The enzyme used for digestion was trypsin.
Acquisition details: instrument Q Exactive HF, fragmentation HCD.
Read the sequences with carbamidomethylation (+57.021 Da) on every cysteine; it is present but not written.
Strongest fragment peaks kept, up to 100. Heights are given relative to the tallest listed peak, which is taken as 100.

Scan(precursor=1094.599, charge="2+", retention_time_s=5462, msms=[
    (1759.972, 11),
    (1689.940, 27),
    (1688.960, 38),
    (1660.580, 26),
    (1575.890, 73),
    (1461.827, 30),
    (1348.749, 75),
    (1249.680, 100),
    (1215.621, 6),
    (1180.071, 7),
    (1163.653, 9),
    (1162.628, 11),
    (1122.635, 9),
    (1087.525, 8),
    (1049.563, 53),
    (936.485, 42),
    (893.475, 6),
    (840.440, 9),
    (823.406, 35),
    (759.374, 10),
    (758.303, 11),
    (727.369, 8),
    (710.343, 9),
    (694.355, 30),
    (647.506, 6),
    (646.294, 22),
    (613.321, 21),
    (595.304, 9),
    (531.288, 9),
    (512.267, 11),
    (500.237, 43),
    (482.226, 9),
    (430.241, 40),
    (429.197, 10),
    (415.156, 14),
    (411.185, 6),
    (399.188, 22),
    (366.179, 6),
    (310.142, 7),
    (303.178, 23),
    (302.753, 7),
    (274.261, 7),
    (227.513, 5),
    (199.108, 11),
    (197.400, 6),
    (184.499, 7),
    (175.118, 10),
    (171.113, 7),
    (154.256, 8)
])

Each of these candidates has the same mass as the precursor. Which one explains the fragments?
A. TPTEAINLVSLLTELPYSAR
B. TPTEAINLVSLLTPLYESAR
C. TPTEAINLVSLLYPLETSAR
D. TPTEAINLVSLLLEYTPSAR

D, TPTEAINLVSLLLEYTPSAR.

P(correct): 0.99
Ion assignments:
y1 +R	175.118
y4 +PSA	430.241
y5 +T	531.288
y6 +Y	694.355
y7 +E	823.406
y8 +L	936.485
y9 +L	1049.563
y10 +L	1162.628
y11 +S	1249.680
y12 +V	1348.749
y13 +L	1461.827
y14 +N	1575.890
y15 +I	1688.960
y16 +A	1759.972
b2 +TP	199.108
b4 +TE	429.197
b5 +A	500.237
b6 +I	613.321
b7 +N	727.369
b8 +L	840.440
b4-H2O	411.185
b5-H2O	482.226
b6-H2O	595.304
b7-NH3	710.343
a2	171.113
internal-PTEA	399.188